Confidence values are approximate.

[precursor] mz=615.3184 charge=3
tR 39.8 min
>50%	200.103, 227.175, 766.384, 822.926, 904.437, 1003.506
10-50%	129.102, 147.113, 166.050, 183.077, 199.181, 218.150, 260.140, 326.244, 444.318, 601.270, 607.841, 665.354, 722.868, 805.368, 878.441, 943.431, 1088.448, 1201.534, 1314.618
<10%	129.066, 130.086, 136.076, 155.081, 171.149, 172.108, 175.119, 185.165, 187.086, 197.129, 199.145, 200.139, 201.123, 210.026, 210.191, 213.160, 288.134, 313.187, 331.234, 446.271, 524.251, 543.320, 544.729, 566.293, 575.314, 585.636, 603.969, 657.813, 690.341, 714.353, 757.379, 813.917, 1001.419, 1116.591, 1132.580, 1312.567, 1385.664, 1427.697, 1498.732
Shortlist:
1. AQLSN[Deamidated]DEERVAADIIAK [confident]
Calculated mass: 1842.9323 Da
Share of listed intensity explained: 59%
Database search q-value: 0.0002
Fragment ions: 147.113 is y1 | 218.150 is y2 | 331.234 is y3 | 444.318 is y4 | 543.320 is y10 2+ | 607.841 is y11 2+ | 665.354 is y12 2+ | 722.868 is y13 2+ | 766.384 is y14 2+ | 822.926 is y15 2+ | 200.103 is b2 | 313.187 is b3 | 129.102 is y1-H2O | 130.086 is y1-NH3 | 200.139 is y2-H2O | 201.123 is y2-NH3 | 1427.697 is y13-NH3 | 714.353 is y13-NH3 2+ | 757.379 is y14-H2O 2+ | 878.441 is y16-NH3 2+ | 183.077 is b2-NH3 | 172.108 is a2 | 199.181 is int(II-CO) | 227.175 is int(II)

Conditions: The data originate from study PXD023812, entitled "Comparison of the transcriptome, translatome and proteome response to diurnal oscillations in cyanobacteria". The sample is from Synechocystis sp. PCC 6803 substr. GT-I. Sample details: strain: PCC 6803 substrain GT-I; material: cells; medium: BG-11; setting: turbidostat photobioreactor, artificial day-night light regime, 7% CO2. Digestion was done with trypsin. MS/MS on Q Exactive HF, fragmentation by HCD.